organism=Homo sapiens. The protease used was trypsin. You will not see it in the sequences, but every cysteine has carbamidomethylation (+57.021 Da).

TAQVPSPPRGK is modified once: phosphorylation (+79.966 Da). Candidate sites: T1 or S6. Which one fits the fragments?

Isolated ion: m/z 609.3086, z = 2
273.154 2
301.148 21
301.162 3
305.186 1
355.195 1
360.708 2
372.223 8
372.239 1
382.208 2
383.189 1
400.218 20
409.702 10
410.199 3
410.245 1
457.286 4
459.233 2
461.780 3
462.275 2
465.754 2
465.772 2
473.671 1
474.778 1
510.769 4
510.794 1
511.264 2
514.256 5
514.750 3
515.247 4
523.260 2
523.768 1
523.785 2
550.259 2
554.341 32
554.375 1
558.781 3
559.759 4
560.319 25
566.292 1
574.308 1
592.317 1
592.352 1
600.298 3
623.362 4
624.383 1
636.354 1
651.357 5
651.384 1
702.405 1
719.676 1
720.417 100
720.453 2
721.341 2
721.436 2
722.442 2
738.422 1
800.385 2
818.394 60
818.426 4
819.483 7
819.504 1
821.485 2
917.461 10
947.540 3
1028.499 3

Ion(s) b3 at 301.148, b4 at 400.218 and y7 at 818.394: match for S6, no match for T1. The modification lies on S6, hence TAQVPS(ph)PPRGK.

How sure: 99%
What each peak is: a3 at 273.154 | b3 at 301.148 | y7-H3PO4^2 at 360.708 | a4 at 372.223 | b4-H2O at 382.208 | b4-NH3 at 383.189 | b4 at 400.218 | y7^2 at 409.702 | y8-H3PO4^2 at 410.245 | y4 at 457.286 | y8^2 at 459.233 | y9-H2O^2 at 514.256 | y9-NH3^2 at 514.750 | y9-NH3^2 iso1 at 515.247 | y9^2 at 523.260 | y10-NH3^2 at 550.259 | y5 at 554.341 | y10^2 at 558.781 | precursor-H3PO4^2 at 560.319 | b6-H3PO4 at 566.292 | precursor-H2O^2 at 600.298 | y6-H3PO4 at 623.362 | y7-H3PO4 at 720.417 | y6 at 721.341 | y7-H2O at 800.385 | y7 at 818.394 | y8-H3PO4 at 819.483 | y8 at 917.461 | y9-H3PO4 at 947.540 | y9-NH3 at 1028.499